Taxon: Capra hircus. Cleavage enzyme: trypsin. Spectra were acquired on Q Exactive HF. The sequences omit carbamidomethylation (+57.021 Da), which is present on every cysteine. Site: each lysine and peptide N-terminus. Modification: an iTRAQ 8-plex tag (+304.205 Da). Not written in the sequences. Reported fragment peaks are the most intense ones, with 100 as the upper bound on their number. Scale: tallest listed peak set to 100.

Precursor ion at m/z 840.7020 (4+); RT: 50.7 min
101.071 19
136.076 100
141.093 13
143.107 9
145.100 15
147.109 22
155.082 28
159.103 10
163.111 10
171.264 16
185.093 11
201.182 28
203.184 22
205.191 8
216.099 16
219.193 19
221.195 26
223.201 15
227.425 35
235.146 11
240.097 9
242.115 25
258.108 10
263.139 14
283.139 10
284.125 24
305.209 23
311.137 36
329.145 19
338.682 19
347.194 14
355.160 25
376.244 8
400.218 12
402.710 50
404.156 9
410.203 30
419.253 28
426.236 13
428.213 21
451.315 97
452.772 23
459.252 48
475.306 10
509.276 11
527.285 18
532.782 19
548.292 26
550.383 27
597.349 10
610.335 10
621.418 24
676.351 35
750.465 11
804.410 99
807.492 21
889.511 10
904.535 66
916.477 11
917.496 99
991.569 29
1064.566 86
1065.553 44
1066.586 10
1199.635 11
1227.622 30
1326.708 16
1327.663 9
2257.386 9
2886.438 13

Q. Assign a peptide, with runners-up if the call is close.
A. NEQQLFYVSQPGSSVVTSLSPGEAVK (high)

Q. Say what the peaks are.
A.
136.076 immonium Y
804.410 b4
917.496 b5
451.315 y1
1064.566 b6
904.535 y6
311.137 internal-FY
676.351 b3
410.203 internal-FYV
1227.622 b7
991.569 y7
155.082 internal-PG
419.253 b1
550.383 y2
548.292 b2
355.160 internal-PGEA
621.418 y3
284.125 internal-PGE
305.209 cleaved tag
452.772 y6 2+
807.492 y5
428.213 internal-PGSSV
101.071 immonium Q
329.145 internal-PGSS
1326.708 b8
263.139 internal-YV
185.093 internal-SP
1199.635 a7
750.465 y4
258.108 internal-EQ
283.139 internal-QPG
240.097 internal-EQ-H2O